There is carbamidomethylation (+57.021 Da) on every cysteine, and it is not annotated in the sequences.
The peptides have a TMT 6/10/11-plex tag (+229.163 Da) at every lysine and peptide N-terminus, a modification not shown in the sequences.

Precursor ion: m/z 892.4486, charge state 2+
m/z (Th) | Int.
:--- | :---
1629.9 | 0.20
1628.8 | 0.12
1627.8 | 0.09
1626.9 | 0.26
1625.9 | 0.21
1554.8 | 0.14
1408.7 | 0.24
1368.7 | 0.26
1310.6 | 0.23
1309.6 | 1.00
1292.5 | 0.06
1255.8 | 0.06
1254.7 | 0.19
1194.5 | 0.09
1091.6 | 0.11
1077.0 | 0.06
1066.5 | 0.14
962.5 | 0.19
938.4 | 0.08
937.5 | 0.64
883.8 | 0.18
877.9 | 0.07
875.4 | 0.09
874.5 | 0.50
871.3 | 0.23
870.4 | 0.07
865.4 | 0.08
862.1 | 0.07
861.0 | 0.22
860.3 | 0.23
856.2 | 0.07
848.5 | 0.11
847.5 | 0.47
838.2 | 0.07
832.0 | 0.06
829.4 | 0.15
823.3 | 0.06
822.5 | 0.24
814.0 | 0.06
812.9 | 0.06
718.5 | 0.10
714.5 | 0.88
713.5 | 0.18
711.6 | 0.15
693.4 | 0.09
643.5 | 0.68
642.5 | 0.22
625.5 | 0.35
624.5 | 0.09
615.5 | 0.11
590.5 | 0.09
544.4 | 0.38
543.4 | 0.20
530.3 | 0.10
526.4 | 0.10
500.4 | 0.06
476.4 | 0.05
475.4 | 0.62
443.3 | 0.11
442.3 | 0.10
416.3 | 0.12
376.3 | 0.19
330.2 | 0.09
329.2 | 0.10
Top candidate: WNYEDEQDVK, probability 99%
Mods: only the fixed ones; Calculated monoisotopic mass: 1782.8830 Da; Intensity explained: 45%; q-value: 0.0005; Organism: Mus musculus; Precursor neutral mass: 1782.883 Da; Residues whose order the peaks leave open: none
Annotation: {"376.3": "y1", "475.4": "y2", "590.5": "y3", "718.5": "y4", "847.5": "y5", "962.5": "y6", "1091.6": "y7", "1254.7": "y8", "1368.7": "y9", "416.3": "b1", "530.3": "b2", "693.4": "b3", "822.5": "b4", "937.5": "b5", "1066.5": "b6", "1194.5": "b7", "1309.6": "b8", "1408.7": "b9", "1292.5": "b8-17", "883.8": "prec-18(2+)", "476.4": "y2+i", "823.3": "b4+i", "848.5": "y5+i", "938.4": "b5+i", "1255.8": "y8+i", "1310.6": "b8+i"}

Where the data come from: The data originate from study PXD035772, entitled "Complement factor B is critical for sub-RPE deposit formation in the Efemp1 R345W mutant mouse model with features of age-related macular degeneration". Sample origin: Mus musculus. The protease used was trypsin. Which instrument and fragmentation? Orbitrap Fusion Lumos and CID. Fragment masses are of low resolution, good to about 0.5 m/z.